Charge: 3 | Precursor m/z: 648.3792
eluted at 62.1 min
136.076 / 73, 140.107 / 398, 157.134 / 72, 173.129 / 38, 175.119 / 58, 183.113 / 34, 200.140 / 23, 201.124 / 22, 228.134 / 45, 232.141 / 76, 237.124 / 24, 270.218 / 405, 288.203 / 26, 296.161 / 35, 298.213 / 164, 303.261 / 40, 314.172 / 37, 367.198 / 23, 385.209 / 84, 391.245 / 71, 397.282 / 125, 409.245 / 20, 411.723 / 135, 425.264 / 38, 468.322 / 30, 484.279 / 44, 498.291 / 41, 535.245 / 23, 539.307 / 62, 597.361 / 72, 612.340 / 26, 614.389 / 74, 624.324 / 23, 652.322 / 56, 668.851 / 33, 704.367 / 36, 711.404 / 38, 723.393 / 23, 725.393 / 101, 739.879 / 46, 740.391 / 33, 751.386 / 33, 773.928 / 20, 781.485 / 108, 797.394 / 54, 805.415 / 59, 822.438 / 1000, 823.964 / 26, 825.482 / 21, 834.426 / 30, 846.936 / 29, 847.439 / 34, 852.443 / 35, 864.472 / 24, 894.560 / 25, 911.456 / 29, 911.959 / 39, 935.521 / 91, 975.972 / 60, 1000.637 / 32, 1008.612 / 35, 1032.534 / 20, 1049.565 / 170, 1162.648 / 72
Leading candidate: K[Propionyl]LVAEK[Propionyl]LNIPWNHIR
Match probability: 70%
Not ruled out: [Propionyl]-KLVAEK[Propionyl]LNIPWNHIR (20%)
Same sequence; the site is what is uncertain.
Protein match: L-aminoadipate-semialdehyde dehydrogenase-phosphopantetheinyl transferase (AASDHPPT, Q9NRN7)
Protein positions: 69-83
Protein's organism: Homo sapiens
Measured neutral mass: 1942.116 Da
Fragment assignments, assuming the first: 175.119 y1, 288.203 y2, 425.264 y3, 539.307 y4, 725.393 y5, 822.438 y6, 411.723 y6 2+, 935.521 y7, 1049.565 y8, 1162.648 y9, 773.928 y12 2+, 298.213 b2, 397.282 b3, 468.322 b4, 597.361 b5, 781.485 b6, 391.245 b6 2+, 894.560 b7, 1008.612 b8, 805.415 y6-NH3, 1032.534 y8-NH3, 157.134 a1, 270.218 a2, 200.140 internal-LN-CO, 228.134 internal-LN, 296.161 internal-EK[Propionyl]-H2O, 314.172 internal-EK[Propionyl], 367.198 internal-AEK[Propionyl]-H2O, 385.209 internal-AEK[Propionyl], 484.279 internal-VAEK[Propionyl], 498.291 internal-AEK[Propionyl]L, 535.245 internal-PWNH

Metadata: organism=Homo sapiens. The sample: strain: U2OS; material: cells (histone gel bands from total extract). Cleaved with trypsin. Which instrument and fragmentation? Q Exactive HF and HCD.